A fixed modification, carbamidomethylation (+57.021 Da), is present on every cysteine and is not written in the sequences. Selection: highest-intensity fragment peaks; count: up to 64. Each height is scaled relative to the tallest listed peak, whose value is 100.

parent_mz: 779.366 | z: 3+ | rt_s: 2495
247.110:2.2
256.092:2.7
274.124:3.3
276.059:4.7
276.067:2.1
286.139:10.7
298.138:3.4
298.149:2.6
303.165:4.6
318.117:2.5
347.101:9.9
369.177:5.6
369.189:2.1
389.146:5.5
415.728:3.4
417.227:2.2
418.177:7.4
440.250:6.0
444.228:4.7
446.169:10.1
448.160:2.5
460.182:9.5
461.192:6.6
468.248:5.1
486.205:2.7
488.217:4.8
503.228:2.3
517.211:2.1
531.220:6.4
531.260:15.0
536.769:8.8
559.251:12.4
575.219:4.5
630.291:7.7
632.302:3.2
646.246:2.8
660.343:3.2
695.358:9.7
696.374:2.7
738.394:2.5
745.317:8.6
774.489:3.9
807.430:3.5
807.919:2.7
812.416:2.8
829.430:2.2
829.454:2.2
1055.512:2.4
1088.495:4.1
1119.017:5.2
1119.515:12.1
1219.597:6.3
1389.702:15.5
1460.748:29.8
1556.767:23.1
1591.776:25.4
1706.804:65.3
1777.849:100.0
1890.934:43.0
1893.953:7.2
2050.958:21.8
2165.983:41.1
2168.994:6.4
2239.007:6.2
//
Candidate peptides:
  VADCLADMAAVFGADRPAAVCR	99%
Modifications: only the fixed ones
Elemental formula: C97H158N30O31S3
Theoretical neutral mass: 2335.0871 Da
Bond coverage: 12 of 21
Organism: Caulobacter vibrioides
Measured neutral mass: 2335.076 Da
Ions assigned: internal CL at 274.124, b3 at 286.139, internal ADC at 347.101, internal DRP at 369.189, internal DCL at 389.146, a4 at 418.177, b4 at 446.169, internal ADCL at 460.182, a5 at 531.260, y10++ at 536.769, b5 at 559.251, b6 at 630.291, y13++ at 695.358, b7 at 745.317, y7-NH3 at 812.416, y7 at 829.454, y10-NH3 at 1055.512, y21++ at 1119.017, y21++ 13C at 1119.515, y11 at 1219.597, y13 at 1389.702, y14 at 1460.748, y15 at 1591.776, y16 at 1706.804, y17 at 1777.849, y18 at 1890.934, y19 at 2050.958, y20 at 2165.983

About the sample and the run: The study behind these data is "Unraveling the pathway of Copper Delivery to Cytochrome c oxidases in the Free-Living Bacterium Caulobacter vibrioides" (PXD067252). This sample is of Caulobacter vibrioides NA1000 origin. Conditions of this sample: strain: NA1000; material: whole cells. Enzymatic digestion was performed using trypsin. Instrument: timsTOF Pro.